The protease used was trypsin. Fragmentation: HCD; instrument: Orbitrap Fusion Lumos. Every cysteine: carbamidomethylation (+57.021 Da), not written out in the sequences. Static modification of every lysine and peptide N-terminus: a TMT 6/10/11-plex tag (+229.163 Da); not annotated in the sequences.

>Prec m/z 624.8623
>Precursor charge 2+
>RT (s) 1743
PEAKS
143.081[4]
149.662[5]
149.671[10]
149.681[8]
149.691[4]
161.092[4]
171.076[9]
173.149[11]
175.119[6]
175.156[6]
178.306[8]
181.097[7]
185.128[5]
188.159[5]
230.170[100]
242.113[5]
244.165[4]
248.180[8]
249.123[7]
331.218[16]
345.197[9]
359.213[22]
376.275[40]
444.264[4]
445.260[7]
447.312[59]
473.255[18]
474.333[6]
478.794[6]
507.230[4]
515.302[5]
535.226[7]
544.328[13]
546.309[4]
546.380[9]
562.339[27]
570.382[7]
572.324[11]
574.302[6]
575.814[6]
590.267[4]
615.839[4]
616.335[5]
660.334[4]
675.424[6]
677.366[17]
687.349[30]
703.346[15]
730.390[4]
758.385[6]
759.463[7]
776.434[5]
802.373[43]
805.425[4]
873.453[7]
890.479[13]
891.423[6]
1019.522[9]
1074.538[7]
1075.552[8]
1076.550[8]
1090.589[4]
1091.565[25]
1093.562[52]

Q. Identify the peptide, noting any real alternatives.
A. TNEEVAK 0.99

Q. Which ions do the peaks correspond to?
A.
230.170: intact tag
331.218: b1
376.275: y1
445.260: b2
447.312: y2
546.309: a3
546.380: y3
574.302: b3
675.424: y4
703.346: b4
873.453: b6